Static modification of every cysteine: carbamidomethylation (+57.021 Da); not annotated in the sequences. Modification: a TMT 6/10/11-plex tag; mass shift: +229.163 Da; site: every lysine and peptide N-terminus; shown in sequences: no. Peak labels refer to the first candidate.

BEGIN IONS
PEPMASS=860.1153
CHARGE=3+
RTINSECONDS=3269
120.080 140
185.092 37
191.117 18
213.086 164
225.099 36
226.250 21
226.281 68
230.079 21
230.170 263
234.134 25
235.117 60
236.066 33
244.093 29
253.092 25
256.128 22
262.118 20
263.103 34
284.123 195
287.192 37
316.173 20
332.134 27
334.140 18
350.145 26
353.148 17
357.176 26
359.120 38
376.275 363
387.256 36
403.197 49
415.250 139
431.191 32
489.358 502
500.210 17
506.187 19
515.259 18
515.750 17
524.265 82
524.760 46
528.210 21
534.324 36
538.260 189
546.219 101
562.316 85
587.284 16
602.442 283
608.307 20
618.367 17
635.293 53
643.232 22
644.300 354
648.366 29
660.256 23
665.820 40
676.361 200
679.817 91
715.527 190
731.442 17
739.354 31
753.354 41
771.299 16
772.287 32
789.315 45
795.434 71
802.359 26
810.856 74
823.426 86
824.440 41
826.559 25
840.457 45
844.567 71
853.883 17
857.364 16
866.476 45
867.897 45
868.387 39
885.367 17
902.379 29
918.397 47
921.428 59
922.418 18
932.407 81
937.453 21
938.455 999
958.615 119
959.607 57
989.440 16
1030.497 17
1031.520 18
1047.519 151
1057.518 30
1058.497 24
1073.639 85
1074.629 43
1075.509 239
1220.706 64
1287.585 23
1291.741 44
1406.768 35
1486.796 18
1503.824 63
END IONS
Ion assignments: y1 (376.28) | y2 (489.36) | y3 (602.44) | y4 (715.53) | y5 (844.57) | y6 (958.62) | y7 (1073.64) | y8 (1220.71) | y9 (1291.74) | y10 (1406.77) | y11 (1503.82) | b1 (287.19) | b2 (415.25) | b3 (562.32) | b4 (676.36) | b5 (823.43) | b6 (938.46) | b7 (1075.51) | b7++ (538.26) | b9 (1287.59) | b9++ (644.30) | b10++ (679.82) | b11++ (753.35) | b14++ (932.41) | y5-H2O (826.56) | y11-NH3 (1486.80) | b6-NH3 (921.43) | b7-NH3 (1058.50) | b9-H2O++ (635.29) | b12-NH3++ (802.36) | a2 (387.26) | a3 (534.32) | a4 (648.37) | a5 (795.43) | a7 (1047.52) | int. PD-CO (185.09) | int. PD (213.09) | int. DH-CO (225.10) | int. DN (230.08) | int. HP (235.12) | int. NE (244.09) | int. DH (253.09) | int. FN (262.12) | int. FD (263.10) | int. PDA (284.12) | int. DAF (334.14) | int. DHP (350.15) | int. NEL (357.18) | int. DNE (359.12) | int. PDAF (431.19) | int. FDNE (506.19) | int. PDAFD (546.22) | int. PDAFDN (660.26) | F immonium (120.08) | whole tag (230.17)
Top hit: GQFNFDHPDAFDNELILK
P(correct): 0.99
Formula: C113[13C]8H178N26[15N]2O34 | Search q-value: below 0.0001 | Protein match: Uridine-cytidine kinase 2 (UCK2, Q9BZX2) | Position in protein: 79-96 | Observed mass: 2577.324 Da

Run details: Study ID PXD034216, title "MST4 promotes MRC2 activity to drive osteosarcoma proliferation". The material is from Homo sapiens. The proteins were cleaved with trypsin. Peptides were fragmented with HCD and the spectra were recorded on Orbitrap Fusion.